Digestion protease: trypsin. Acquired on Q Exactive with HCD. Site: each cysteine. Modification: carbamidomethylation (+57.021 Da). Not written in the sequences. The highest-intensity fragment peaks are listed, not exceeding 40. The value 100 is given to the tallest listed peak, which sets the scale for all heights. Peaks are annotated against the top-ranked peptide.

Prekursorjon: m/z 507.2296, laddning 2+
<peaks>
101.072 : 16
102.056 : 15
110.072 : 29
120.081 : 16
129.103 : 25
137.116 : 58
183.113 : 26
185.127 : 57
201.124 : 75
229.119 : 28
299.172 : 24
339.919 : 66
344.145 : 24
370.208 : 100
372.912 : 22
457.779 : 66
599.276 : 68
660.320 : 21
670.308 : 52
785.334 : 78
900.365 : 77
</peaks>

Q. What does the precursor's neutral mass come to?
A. Multiplying (m/z − 1.00728) by 2 gives a neutral mass of 1012.445 Da.

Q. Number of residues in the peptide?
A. A total of 10 residues.

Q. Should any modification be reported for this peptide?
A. Yes, a heavy SILAC label on R10.

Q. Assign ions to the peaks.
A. {"y1": 185.127, "a2": 201.124, "b2": 229.119, "y3": 299.172, "b3": 344.145, "y4": 370.208, "y6": 599.276, "y7": 670.308, "y8": 785.334, "y9": 900.365}

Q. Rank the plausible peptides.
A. LDDANDAGGR[Label:13C(6)15N(4)]
Reliability: 0.99

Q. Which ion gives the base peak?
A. That peak, m/z 370.208, is y4: the last 4 residues (AGGR), charge 1+.

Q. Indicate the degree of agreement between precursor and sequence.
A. Calc. m/z 507.2297, error -0.3 ppm.

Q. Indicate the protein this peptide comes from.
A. DNA topoisomerase 2-alpha (TOP2A, P11388, Homo sapiens), residues 441 to 450.